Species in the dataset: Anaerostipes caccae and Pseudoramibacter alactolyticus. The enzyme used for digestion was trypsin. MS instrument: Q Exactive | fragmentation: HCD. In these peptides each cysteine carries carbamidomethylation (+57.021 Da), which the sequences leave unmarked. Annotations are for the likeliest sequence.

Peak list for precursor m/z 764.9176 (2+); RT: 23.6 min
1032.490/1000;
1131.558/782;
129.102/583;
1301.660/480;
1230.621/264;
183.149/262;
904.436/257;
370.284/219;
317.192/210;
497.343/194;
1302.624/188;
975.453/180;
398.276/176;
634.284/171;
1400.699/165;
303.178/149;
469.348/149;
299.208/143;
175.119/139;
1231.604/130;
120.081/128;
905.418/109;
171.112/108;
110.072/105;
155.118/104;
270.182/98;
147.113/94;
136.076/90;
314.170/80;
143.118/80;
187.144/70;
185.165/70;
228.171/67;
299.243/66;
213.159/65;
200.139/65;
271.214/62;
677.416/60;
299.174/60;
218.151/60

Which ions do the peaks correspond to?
[(175.119, "y1"), (317.192, "y3"), (904.436, "y9"), (975.453, "y10"), (1032.490, "y11"), (1131.558, "y12"), (1230.621, "y13"), (1301.660, "y14"), (228.171, "b2"), (299.208, "b3"), (398.276, "b4"), (497.343, "b5"), (271.214, "a3"), (370.284, "a4"), (469.348, "a5"), (143.118, "internal VA-CO"), (171.112, "internal VA"), (270.182, "internal VAV")]

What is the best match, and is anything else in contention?
KVAVVGAGNVAMDAAR
ID confidence: 99%

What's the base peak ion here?
The ion observed at m/z 1032.490 is y11. It represents the last 11 residues (GAGNVAMDAAR), charge 1+.